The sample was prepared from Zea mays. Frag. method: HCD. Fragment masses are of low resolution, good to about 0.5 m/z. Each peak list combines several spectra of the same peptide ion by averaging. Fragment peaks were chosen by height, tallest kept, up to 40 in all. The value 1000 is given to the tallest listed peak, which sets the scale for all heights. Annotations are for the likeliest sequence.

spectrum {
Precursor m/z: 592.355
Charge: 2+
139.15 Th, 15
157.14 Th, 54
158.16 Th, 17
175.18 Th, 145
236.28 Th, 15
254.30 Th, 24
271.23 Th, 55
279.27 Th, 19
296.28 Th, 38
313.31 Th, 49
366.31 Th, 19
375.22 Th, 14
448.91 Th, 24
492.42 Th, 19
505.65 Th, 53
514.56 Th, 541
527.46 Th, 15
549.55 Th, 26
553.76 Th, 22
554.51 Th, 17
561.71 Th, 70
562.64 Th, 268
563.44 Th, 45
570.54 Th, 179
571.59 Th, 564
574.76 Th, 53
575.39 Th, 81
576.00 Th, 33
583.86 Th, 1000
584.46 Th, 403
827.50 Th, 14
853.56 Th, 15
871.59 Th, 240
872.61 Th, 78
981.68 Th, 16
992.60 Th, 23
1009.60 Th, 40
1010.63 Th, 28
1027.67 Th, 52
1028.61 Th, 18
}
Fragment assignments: y10^2 at 514.56; y9 at 871.59; y1 at 175.18; y9+i at 872.61; y2-NH3 at 271.23; y1-H2O at 157.14; y10 at 1027.67; b2 at 313.31; b2-NH3 at 296.28; b9^2 at 448.91; b10-NH3 at 992.60; y10+i at 1028.61; y9-H2O at 853.56
Call: RRPGGGITTLR 0.90
Matched intensity: 30%; Bond coverage: 4 of 10; Protein: Phosphoenolpyruvate carboxylase 1 (PEP1, P04711); Location: 763-773; Protein's organism: Zea mays